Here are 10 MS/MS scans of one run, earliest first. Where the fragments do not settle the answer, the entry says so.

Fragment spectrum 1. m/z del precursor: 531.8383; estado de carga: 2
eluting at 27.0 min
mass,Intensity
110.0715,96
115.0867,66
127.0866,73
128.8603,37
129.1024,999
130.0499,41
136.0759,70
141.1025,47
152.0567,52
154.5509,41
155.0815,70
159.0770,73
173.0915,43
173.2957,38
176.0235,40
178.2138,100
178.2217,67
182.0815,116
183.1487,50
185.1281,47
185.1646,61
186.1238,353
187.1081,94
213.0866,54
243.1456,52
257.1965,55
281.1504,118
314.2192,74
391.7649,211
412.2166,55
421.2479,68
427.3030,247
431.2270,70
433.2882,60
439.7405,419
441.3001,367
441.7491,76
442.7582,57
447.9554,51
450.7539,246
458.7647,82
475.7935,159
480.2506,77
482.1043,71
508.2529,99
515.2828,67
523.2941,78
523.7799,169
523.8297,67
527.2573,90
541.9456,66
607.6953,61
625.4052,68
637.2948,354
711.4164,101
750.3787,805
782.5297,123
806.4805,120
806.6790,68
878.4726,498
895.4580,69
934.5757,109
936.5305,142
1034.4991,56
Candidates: {"KKLANKVVY": "toss-up, 55%", "anything else": "toss-up, 45%"}
Matched peaks: 441.3001 b_8^2 | 391.7649 b_7^2 | 782.5297 b_7 | 806.4805 y_7 | 281.1504 y_2 | 182.0815 y_1 | 934.5757 y_8 | 136.0759 Imm-Y | 257.1965 b_2

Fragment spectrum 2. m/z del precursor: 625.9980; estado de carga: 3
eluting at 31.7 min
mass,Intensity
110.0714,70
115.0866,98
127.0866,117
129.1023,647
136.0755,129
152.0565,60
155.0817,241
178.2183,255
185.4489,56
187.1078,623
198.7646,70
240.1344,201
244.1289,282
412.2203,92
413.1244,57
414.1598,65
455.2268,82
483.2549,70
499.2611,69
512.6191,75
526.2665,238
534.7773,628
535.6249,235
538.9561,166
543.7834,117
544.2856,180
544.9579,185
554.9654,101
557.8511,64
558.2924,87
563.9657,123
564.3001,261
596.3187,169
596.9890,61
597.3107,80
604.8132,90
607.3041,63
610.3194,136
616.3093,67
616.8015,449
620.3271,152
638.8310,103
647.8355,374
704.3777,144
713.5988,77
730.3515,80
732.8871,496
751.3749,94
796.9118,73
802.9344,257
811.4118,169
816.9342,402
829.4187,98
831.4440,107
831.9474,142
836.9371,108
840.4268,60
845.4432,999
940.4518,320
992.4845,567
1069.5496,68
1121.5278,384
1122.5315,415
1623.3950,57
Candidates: not identified

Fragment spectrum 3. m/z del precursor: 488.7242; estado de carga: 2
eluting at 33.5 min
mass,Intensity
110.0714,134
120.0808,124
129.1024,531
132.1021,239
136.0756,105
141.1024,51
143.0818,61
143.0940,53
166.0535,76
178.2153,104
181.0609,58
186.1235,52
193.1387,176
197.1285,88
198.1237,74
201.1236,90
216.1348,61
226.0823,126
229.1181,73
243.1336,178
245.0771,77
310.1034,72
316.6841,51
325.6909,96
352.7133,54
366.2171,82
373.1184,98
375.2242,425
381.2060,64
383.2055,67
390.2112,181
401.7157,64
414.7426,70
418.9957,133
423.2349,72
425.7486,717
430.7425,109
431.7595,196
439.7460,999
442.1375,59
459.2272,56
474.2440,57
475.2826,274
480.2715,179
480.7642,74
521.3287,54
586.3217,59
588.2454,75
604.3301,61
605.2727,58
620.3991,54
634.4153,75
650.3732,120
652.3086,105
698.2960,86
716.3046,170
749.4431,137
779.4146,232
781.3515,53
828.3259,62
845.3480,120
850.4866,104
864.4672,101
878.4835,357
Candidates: {"[Gln->pyro-Glu]-QNM[Oxidation]SKQEL": "very likely, 85%", "anything else": "long shot, 15%"}
Precursor mass error: +0.7 ppm
Matched peaks: 132.1021 y_1 | 243.1336 y_2-18 | 716.3046 b_6 | 226.0823 b_2 | 845.3480 b_7 | 652.3086 b_6-64 | 373.1184 b_3 | 698.2960 b_6-18 | 588.2454 b_5 | 828.3259 b_7-17 | 604.3301 y_5 | 442.1375 b_4-18 | 586.3217 y_5-18 | 781.3515 b_7-64

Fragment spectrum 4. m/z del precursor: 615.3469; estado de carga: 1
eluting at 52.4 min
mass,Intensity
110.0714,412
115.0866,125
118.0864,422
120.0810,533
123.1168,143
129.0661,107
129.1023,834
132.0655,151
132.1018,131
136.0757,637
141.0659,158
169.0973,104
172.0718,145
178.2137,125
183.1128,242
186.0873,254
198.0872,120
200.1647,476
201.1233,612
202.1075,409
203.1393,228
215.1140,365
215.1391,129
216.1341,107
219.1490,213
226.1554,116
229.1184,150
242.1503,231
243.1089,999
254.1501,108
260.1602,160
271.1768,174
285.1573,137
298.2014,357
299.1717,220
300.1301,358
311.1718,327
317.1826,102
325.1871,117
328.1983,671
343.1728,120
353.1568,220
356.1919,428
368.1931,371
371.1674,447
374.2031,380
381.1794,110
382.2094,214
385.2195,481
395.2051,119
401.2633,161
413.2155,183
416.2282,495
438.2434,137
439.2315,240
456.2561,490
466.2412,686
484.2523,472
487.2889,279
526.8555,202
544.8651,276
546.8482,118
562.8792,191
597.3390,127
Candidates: {"GALGGGAL": "very likely, 95%"}
Precursor mass error: +1.4 ppm
Matched peaks: 243.1089 int GGGA | 466.2412 b_7-18 | 328.1983 a_5 | 456.2561 a_7 | 385.2195 a_6 | 484.2523 b_7 | 356.1919 b_5 | 374.2031 y_5 | 487.2889 y_6 | 186.0873 int GGA | 242.1503 b_3 | 203.1393 y_2 | 299.1717 b_4 | 413.2155 b_6 | 271.1768 a_4 | 260.1602 y_3 | 172.0718 int GGG | 285.1573 int LGGG | 132.1018 y_1 | 597.3390 p-18 | 395.2051 b_6-18 | 129.0661 b_2 | 317.1826 y_4

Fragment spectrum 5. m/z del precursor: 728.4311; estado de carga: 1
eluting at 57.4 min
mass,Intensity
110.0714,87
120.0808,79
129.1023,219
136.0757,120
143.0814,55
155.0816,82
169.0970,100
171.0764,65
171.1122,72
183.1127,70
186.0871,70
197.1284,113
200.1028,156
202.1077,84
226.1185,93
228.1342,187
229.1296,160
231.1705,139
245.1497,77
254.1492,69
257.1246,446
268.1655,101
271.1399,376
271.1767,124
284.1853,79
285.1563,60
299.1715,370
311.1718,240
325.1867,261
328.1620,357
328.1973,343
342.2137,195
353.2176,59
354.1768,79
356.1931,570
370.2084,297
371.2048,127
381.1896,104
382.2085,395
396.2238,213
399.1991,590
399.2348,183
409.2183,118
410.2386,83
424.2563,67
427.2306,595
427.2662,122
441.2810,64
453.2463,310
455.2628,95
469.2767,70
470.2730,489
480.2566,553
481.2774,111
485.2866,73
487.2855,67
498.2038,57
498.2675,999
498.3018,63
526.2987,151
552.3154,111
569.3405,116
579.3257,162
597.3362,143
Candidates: {"AAVGAGAVL": "likely, 80%", "GAVAGAAVL": "long shot, 5%", "AAAAAAAVI": "long shot, 5%"}
Matched peaks (top candidate): 498.2675 b_7 | 427.2306 b_6 | 480.2566 b_7-18 | 470.2730 a_7 | 257.1246 int GAGA | 299.1715 b_4 | 370.2084 b_5 | 342.2137 a_5 | 228.1342 int AVG | 399.2348 a_6 | 579.3257 b_8-18 | 200.1028 int AGA | 597.3362 b_8 | 231.1705 y_2 | 271.1767 a_4 | 409.2183 b_6-18 | 569.3405 a_8 | 186.0871 int GAG | 487.2855 y_6 | 285.1563 int VGAG | 143.0814 b_2

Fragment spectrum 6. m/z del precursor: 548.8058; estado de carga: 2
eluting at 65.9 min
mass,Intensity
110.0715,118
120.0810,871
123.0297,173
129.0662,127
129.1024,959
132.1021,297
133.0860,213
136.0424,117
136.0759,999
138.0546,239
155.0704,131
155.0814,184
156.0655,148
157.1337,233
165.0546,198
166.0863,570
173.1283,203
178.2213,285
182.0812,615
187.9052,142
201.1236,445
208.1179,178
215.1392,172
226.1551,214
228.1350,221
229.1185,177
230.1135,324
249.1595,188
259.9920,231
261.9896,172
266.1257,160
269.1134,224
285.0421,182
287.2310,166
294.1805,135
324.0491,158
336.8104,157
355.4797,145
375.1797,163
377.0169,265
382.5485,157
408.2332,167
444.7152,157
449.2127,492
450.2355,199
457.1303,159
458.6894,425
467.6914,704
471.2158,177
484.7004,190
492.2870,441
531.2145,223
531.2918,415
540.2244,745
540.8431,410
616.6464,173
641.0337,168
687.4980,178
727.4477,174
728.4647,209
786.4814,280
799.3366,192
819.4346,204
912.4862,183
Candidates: no confident match

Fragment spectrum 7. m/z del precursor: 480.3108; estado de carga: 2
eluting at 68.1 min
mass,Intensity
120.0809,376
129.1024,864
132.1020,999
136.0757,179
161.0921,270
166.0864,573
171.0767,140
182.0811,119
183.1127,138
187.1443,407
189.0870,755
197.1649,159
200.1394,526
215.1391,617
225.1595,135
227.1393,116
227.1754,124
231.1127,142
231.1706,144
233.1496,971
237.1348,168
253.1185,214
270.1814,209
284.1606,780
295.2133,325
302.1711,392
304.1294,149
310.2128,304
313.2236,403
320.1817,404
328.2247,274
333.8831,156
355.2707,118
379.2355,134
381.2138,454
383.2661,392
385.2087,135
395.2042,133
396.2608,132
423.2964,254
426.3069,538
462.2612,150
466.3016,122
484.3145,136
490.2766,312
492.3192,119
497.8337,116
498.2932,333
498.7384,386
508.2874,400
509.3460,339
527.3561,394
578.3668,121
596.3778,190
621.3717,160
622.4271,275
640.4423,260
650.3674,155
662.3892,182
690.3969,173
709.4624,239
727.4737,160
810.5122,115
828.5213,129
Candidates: {"AKILTISTL": "near certain, 99%"}
Precursor mass error: +0.8 ppm
Matched peaks: 132.1020 y_1 | 233.1496 y_2 | 215.1391 y_2-18 | 426.3069 b_4 | 200.1394 b_2 | 320.1817 y_3 | 313.2236 b_3 | 527.3561 b_5 | 302.1711 y_3-18 | 509.3460 b_5-18 | 295.2133 b_3-18 | 310.2128 int ILT-18 | 622.4271 b_6-18 | 328.2247 int ILT | 640.4423 b_6 | 709.4624 b_7-18 | 727.4737 b_7 | 183.1127 b_2-17 | 828.5213 b_8 | 355.2707 int KIL | 810.5122 b_8-18

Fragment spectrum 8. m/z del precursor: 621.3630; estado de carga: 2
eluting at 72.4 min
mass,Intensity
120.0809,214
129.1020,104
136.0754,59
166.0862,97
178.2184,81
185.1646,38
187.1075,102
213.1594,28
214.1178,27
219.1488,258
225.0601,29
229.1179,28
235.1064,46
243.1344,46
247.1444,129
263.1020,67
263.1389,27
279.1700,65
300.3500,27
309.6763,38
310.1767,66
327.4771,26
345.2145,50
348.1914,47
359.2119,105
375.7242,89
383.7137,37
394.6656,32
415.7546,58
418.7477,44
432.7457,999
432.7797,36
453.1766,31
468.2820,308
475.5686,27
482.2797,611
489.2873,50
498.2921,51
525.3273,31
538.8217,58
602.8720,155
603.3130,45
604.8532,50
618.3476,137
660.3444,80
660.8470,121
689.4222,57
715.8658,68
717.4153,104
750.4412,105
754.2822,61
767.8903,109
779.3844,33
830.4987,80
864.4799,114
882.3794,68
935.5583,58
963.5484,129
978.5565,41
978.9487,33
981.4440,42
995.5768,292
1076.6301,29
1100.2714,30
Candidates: {"VFPRLHNVLF": "very likely, 90%"}
Precursor mass error: +2.7 ppm
Matched peaks: 432.7457 b_7^2 | 482.2797 b_8^2 | 995.5768 y_8 | 219.1488 a_2 | 120.0809 Imm-F | 618.3476 int PRLHN | 247.1444 b_2 | 963.5484 b_8 | 864.4799 b_7 | 750.4412 b_6 | 717.4153 int PRLHNV | 166.0862 y_1 | 375.7242 b_6^2 | 279.1700 y_2 | 538.8217 b_9^2 | 935.5583 a_8 | 498.2921 y_8^2 | 978.5565 y_8-17 | 185.1646 int VL-28 | 1076.6301 b_9 | 213.1594 int VL | 214.1178 int NV

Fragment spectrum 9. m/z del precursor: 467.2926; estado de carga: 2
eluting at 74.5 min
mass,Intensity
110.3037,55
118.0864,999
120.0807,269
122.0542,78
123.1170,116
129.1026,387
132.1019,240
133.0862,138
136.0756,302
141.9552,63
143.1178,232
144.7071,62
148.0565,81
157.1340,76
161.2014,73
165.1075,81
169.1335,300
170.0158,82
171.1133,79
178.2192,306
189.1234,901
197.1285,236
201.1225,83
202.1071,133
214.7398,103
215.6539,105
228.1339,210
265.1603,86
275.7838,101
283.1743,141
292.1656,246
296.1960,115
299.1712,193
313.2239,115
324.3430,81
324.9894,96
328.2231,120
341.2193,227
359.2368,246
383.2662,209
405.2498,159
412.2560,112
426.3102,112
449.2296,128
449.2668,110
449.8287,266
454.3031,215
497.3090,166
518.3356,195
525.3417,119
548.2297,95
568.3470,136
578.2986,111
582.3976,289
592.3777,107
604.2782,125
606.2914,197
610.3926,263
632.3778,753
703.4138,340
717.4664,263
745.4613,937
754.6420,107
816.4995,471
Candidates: {"YKLLGGLAV": "very likely, 95%"}
Precursor mass error: +1.2 ppm
Matched peaks: 118.0864 y_1 | 745.4613 b_7 | 189.1234 y_2 | 632.3778 b_6 | 816.4995 b_8 | 136.0756 Imm-Y | 717.4664 a_7 | 292.1656 b_2 | 341.2193 y_4-18 | 228.1339 int LGG | 518.3356 b_4 | 299.1712 int GGLA | 405.2498 b_3 | 171.1133 y_2-18

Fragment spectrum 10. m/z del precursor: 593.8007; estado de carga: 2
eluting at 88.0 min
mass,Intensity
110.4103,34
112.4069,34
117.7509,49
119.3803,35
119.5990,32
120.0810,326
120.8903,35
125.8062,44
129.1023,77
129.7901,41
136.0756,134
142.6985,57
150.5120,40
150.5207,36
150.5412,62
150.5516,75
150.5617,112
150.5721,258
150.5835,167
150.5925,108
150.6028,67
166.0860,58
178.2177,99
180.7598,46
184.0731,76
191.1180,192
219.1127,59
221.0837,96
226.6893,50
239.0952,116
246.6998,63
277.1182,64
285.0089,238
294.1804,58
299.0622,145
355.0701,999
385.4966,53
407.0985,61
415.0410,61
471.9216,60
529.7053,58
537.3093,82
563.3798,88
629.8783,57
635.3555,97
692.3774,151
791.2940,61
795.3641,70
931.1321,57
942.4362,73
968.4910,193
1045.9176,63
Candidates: {"AFFEGPPFKF": "very likely, 90%"}
Precursor mass error: +0.8 ppm
Matched peaks: 120.0810 Imm-F | 968.4910 y_8 | 191.1180 a_2 | 692.3774 y_6 | 635.3555 y_5 | 219.1127 b_2 | 166.0860 y_1 | 294.1804 y_2

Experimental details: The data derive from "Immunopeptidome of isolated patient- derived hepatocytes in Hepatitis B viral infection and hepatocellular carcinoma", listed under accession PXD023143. Origin (species): Homo sapiens. Sample details: extract: HLA-I bound peptides (immunoprecipitation). Digestion: none; peptides measured without protease treatment. Spectra were recorded on Orbitrap Fusion Lumos using HCD fragmentation.